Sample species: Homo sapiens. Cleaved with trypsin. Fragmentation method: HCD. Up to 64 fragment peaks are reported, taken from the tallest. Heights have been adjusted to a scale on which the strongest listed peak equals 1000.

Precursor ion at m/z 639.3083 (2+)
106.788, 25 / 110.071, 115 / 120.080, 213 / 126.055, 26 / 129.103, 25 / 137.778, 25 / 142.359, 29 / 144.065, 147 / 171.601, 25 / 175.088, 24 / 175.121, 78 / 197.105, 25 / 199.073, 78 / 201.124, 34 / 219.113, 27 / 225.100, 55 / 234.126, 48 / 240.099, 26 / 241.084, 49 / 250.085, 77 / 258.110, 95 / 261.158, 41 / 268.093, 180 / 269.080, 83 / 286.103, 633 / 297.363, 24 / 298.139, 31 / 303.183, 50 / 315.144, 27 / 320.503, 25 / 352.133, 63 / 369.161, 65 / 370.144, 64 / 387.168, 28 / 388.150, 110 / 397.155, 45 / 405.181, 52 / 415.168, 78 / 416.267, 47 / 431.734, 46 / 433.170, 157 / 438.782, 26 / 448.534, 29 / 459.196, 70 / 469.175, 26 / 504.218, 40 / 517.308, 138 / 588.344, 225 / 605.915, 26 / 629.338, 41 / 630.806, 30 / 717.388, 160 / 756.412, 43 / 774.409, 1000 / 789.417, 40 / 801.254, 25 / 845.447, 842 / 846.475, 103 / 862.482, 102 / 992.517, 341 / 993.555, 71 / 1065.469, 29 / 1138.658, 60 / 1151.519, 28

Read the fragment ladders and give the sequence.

Precursor at m/z 639.3083 and 2+, hence neutral mass 1276.602 Da.

y ions: C-terminus first, starting mass water plus a proton (19.018):
y1 175.121: +156.103 = R
y3 416.267: +241.146 = a gap that could be L/I + Q
y4 517.308: +101.041 = T
y5 588.344: +71.036 = A
y6 717.388: +129.044 = E
y7 774.409: +57.021 = G
y8 845.447: +71.038 = A
y9 992.517: +147.070 = F
Subtracting the last y ion from MH+: 285.09 = an unassigned stretch

b series, read from the N-terminus, beginning at a proton (1.007):
b 286.103: +285.096 = an unassigned stretch
b 433.170: +147.067 = F

Together the steps give [285.096]FAGEAT[241.146]R, with each open stretch written as its mass.

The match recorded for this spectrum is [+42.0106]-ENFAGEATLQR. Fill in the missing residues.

The gap of 285.096 is [+42.0106]-EN, calculated 285.096.
The gap of 241.146 is LQ, calculated 241.143.
Calculated mass 1276.605 Da; observed 1276.602 Da.

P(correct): 99%
Fragment assignments: 175.12 is y1 | 416.27 is y3 | 517.31 is y4 | 588.34 is y5 | 717.39 is y6 | 774.41 is y7 | 845.45 is y8 | 992.52 is y9 | 286.10 is b2 | 433.17 is b3 | 268.09 is b2-H2O | 269.08 is b2-NH3 | 144.07 is a1 | 258.11 is a2 | 405.18 is a3 | 219.11 is FA internal | 120.08 is imm. F